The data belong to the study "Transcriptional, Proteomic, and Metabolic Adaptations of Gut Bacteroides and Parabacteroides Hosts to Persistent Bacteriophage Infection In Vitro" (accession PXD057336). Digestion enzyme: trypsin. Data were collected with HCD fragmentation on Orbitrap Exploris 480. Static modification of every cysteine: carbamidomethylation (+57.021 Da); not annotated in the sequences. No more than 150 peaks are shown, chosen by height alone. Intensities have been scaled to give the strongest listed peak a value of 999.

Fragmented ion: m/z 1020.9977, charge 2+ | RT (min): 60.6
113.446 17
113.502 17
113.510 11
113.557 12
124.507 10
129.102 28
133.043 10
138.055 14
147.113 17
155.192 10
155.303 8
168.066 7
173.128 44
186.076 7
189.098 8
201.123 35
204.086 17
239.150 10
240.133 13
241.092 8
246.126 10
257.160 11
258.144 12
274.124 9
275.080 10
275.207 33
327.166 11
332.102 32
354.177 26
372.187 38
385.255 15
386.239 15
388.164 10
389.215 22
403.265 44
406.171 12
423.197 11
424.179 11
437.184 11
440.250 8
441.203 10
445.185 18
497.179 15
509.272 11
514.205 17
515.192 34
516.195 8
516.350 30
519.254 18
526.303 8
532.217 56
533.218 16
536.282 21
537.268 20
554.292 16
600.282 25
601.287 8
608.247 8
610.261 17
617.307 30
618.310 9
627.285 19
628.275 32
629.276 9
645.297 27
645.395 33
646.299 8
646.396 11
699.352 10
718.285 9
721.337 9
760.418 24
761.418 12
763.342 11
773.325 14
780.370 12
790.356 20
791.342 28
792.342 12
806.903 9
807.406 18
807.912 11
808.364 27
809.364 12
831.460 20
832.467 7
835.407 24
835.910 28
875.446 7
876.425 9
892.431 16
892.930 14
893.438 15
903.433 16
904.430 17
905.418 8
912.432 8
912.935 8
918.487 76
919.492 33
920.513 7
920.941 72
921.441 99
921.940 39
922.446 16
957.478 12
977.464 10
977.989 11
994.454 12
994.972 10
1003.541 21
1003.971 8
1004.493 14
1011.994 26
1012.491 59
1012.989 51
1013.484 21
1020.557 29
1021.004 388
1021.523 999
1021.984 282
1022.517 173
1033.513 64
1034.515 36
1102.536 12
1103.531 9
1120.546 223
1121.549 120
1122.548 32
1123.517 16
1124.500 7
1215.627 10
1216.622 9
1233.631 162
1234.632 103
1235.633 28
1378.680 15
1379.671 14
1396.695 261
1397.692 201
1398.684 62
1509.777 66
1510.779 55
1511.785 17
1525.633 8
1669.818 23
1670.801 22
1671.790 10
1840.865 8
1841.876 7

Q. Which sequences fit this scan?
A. SLGNCIYLSDSADEIQKK, near certain

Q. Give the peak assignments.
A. 129.10 = y1-H2O, 133.04 = immonium C(cam), 147.11 = y1, 173.13 = a2, 201.12 = b2, 240.13 = b3-H2O, 246.13 = int. CI-CO, 257.16 = int. QK, 258.14 = b3, 274.12 = int. CI, 275.08 = int. NC, 275.21 = y2, 332.10 = int. GNC, 354.18 = b4-H2O, 372.19 = b4, 385.26 = y3-H2O, 386.24 = y3-NH3, 388.16 = int. NCI, 403.27 = y3, 437.18 = int. CIY, 445.19 = int. LGNC, 514.21 = b5-H2O, 515.19 = b5-NH3, 516.20 = b5-NH3 M+1, 516.35 = y4, 532.22 = b5, 533.22 = b5 M+1, 617.31 = a6, 618.31 = a6 M+1, 627.29 = b6-H2O, 628.28 = b6-NH3, 629.28 = b6-NH3 M+1, 645.30 = b6, 645.40 = y5, 646.30 = b6 M+1, 646.40 = y5 M+1, 760.42 = y6, 761.42 = y6 M+1, 780.37 = a7, 790.36 = b7-H2O, 791.34 = b7-NH3, 792.34 = b7-NH3 M+1, 808.36 = b7, 809.36 = b7 M+1, 831.46 = y7, 832.47 = y7 M+1, 835.41 = y14++, 835.91 = y14++ M+1, 892.43 = y15++, 892.93 = y15++ M+1, 893.44 = y15++ M+2, 903.43 = b8-H2O, 904.43 = b8-NH3, 912.43 = y16-NH3++, 912.94 = y16-NH3++ M+1, 918.49 = y8, 919.49 = y8 M+1, 920.94 = y16++, 921.44 = b8, 922.45 = b8 M+1, 1011.99 = precursor-H2O++, 1012.49 = precursor-NH3++, 1012.99 = precursor-NH3++ M+1, 1013.48 = precursor-NH3++ M+2, 1033.51 = y9, 1034.52 = y9 M+1, 1102.54 = y10-H2O, 1103.53 = y10-H2O M+1, 1120.55 = y10, 1121.55 = y10 M+1, 1122.55 = y10 M+2, 1123.52 = b10, 1215.63 = y11-H2O, 1216.62 = y11-H2O M+1, 1233.63 = y11, 1234.63 = y11 M+1, 1235.63 = y11 M+2, 1378.68 = y12-H2O, 1396.70 = y12, 1397.69 = y12 M+1, 1398.68 = y12 M+2, 1509.78 = y13, 1510.78 = y13 M+1, 1511.79 = y13 M+2, 1525.63 = b14, 1669.82 = y14, 1840.87 = y16, 1841.88 = y16 M+1

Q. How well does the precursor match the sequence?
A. That is an error of -1.2 ppm, since the calculated m/z is 1020.9990.